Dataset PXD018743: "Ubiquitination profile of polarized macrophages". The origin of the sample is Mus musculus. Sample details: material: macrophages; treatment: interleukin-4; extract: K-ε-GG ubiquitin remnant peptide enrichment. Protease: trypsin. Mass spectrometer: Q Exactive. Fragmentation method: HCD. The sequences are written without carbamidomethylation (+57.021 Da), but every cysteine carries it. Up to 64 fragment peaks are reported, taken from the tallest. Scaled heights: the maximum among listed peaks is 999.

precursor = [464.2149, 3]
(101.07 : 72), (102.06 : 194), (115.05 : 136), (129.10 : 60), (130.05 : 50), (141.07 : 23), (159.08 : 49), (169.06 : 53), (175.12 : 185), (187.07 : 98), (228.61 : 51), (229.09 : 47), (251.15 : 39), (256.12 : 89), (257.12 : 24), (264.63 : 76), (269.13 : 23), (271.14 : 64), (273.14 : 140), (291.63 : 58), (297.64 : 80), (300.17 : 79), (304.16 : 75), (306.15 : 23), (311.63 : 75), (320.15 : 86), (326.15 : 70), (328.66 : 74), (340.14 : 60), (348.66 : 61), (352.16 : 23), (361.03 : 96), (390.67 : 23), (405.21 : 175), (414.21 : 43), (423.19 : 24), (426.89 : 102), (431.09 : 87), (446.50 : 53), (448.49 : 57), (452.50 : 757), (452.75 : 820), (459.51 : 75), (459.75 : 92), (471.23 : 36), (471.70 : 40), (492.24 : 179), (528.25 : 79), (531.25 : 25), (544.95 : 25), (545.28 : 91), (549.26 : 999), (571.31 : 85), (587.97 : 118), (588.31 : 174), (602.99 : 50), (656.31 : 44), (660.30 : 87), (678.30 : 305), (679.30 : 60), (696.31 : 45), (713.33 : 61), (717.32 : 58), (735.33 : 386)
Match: GK(gg)GGNQGEGSTER - 0.99
Theoretical neutral mass: 1389.6233 Da
Precursor error: -0.3 ppm
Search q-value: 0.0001
Species: Mus musculus
Observed mass: 1389.623 Da
Stretches of unproven order: G1-K2
Fragment matches: 549.26 y5, 735.33 y7, 678.30 y6, 102.06 immonium E, 175.12 y1, 492.24 y4, 405.21 y3, 115.05 GG internal, 187.07 GE internal, 256.12 b5-NH3^2+, 660.30 y6-H2O, 320.15 b6-NH3^2+, 528.25 b5, 300.17 b2, 264.63 b5^2+, 304.16 y2, 328.66 b6^2+, 101.07 immonium Q, 713.33 b7, 348.66 b7-NH3^2+, 717.32 y7-H2O, 169.06 GE-H2O internal, 159.08 GE-CO internal, 229.09 GGN internal, 696.31 b7-NH3, 656.31 b6, 414.21 b4, 471.23 K(gg)GGN internal, 531.25 y5-H2O, 423.19 y8-H2O^2+